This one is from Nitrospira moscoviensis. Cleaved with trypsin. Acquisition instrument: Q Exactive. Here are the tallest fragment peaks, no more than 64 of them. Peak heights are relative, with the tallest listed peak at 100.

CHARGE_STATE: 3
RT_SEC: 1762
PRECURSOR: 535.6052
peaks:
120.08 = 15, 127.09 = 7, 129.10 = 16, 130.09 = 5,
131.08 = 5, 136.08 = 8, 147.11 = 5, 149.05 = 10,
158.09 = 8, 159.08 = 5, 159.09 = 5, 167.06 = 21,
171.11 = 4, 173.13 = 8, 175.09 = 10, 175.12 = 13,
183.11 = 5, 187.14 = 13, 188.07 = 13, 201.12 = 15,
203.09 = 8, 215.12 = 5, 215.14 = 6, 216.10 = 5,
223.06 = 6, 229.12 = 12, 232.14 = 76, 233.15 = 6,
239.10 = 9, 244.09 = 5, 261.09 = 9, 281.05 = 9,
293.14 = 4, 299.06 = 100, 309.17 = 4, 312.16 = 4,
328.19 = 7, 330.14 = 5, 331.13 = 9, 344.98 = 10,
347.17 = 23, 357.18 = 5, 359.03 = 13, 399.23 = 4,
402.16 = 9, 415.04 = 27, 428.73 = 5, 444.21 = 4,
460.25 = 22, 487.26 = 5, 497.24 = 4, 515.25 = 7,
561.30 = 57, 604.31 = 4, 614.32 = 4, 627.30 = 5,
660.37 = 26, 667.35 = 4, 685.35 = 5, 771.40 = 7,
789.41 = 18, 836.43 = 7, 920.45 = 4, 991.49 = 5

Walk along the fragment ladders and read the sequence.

The precursor ion at m/z 535.6052 carries charge 3+, so its neutral mass is 1603.794 Da.

y ions, from the C-terminus, starting at water plus a proton (19.018):
y1 175.12: +156.10 = R
y2 232.14: +57.02 = G
y3 347.17: +115.03 = D
y4 460.25: +113.08 = L/I
y5 561.30: +101.05 = T
y6 660.37: +99.07 = V
y7 789.41: +129.04 = E
y8 920.45: +131.04 = M
y9 991.49: +71.04 = A
MH+ exceeds the last y ion by 613.31, corresponding to a gap, not read here

In the b series, reading runs from the N-terminus and begins at a proton (1.007):
b2 159.08: +158.07 = a gap (could be A + S, or G + T, in either order)
b4 402.16: +243.08 = a gap (could be D + Q, or E + N, in either order)
b5 515.25: +113.09 = L/I
b6 614.32: +99.07 = V
b7 685.35: +71.03 = A

Reading, N- to C-terminus: [158.07][243.08]LVAMEVTLDGR (unresolved stretches are given as masses). L stands for leucine or isoleucine, which have the same mass.

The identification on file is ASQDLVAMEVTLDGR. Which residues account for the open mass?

AS accounts for the 158.07 gap (calc. 158.069).
QD accounts for the 243.08 gap (calc. 243.086).
Its calculated mass is 1603.788 Da, and the precursor gives 1603.794.

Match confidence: 99%
Marked peaks:
y1 175.12
y2 232.14
y3 347.17
y4 460.25
y5 561.30
y6 660.37
y7 789.41
y8 920.45
y9 991.49
b2 159.08
b4 402.16
b5 515.25
b6 614.32
b7 685.35
y1-NH3 158.09
y2-NH3 215.12
y7-H2O 771.40
b5-H2O 497.24
b7-H2O 667.35
a2 131.08
a5 487.26
internal VA 171.11
internal VT-CO 173.13
internal AM-CO 175.09
internal VT-H2O 183.11
internal TL-CO 187.14
internal VT 201.12
internal AM 203.09
internal TL 215.14
internal SQ 216.10
internal DL 229.12
internal QD 244.09
internal ME 261.09
internal DLV 328.19
internal SQD 331.13
internal QDL 357.18
internal DLVA 399.23
internal SQDL 444.21